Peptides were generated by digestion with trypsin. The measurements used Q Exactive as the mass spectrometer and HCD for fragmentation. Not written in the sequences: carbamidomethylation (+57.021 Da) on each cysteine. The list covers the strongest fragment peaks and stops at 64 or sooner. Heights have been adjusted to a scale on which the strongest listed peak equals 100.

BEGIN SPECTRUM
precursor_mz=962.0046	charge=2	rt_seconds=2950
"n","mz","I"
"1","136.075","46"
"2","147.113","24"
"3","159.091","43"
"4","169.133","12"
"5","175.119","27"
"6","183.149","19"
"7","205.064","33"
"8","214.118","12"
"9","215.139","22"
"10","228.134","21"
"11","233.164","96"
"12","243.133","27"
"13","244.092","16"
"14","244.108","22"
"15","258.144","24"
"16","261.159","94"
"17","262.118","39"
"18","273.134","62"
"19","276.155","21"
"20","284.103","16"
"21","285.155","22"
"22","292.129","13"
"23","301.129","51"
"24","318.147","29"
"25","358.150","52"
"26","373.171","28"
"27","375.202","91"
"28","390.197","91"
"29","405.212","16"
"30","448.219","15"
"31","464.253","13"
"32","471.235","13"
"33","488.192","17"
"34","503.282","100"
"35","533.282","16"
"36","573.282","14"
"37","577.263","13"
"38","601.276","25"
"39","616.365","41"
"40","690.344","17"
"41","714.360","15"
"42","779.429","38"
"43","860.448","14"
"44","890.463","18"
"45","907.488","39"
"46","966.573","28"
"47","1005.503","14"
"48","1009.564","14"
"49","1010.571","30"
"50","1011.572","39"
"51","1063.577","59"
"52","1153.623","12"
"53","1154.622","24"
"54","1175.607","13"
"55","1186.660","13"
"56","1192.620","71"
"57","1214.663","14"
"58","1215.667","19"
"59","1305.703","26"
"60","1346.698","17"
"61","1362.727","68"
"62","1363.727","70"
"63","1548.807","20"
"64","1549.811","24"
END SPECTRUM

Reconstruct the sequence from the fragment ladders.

Neutral mass 1921.995 Da (precursor m/z 962.0046, 2+).

Reading the y ions from the C-terminus, with water plus a proton (19.018) as the start:
y1 147.113: +128.095 = K
y2 276.155: +129.042 = E
y3 390.197: +114.042 = N
y4 503.282: +113.085 = L/I
y5 616.365: +113.083 = L/I
y6 779.429: +163.064 = Y
y7 907.488: +128.059 = Q
y? 1063.577: +156.089 = a gap that fits R, or G + V (order open)
y? 1192.620: +129.043 = E
y? 1305.703: +113.083 = L/I
y? 1362.727: +57.024 = G
y? 1548.807: +186.080 = W
End of the y ladder to MH+: 374.19 = an unread stretch

b series | from N-terminus | start H+ (1.007):
b2 261.159: +260.152 = a gap that fits F + L/I (order open)
b3 375.202: +114.043 = N

Reading, N- to C-terminus: <260.152>NWGLE<156.089>QYLLNEK (unresolved stretches are given as masses). Read L as L or I.

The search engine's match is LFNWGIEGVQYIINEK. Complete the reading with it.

260.152 Da is LF, whose residues add up to 260.152.
156.089 Da is GV, whose residues add up to 156.090.
The whole peptide comes to 1921.994 Da, against 1921.995 measured.

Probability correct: 0.99
Ion assignments: 136.075 = Imm-Y | 147.113 = y1 | 159.091 = Imm-W | 215.139 = internal-IE-CO | 228.134 = internal-VQ | 233.164 = a2 | 243.133 = internal-IE | 244.092 = internal-NE | 244.108 = internal-WG | 258.144 = y2-H2O | 261.159 = b2 | 262.118 = internal-FN | 273.134 = internal-NW-CO | 276.155 = y2 | 285.155 = internal-GVQ | 292.129 = internal-QY | 301.129 = internal-NW | 358.150 = internal-NWG | 373.171 = y3-NH3 | 375.202 = b3 | 390.197 = y3 | 405.212 = internal-QYI | 448.219 = internal-GVQY | 471.235 = internal-NWGI | 503.282 = y4 | 601.276 = b5-NH3 | 616.365 = y5 | 714.360 = b6-NH3 | 779.429 = y6 | 890.463 = y7-NH3 | 907.488 = y7 | 1063.577 = y9 | 1192.620 = y10 | 1305.703 = y11 | 1362.727 = y12 | 1363.727 = y12 13C | 1548.807 = y13 | 1549.811 = y13 13C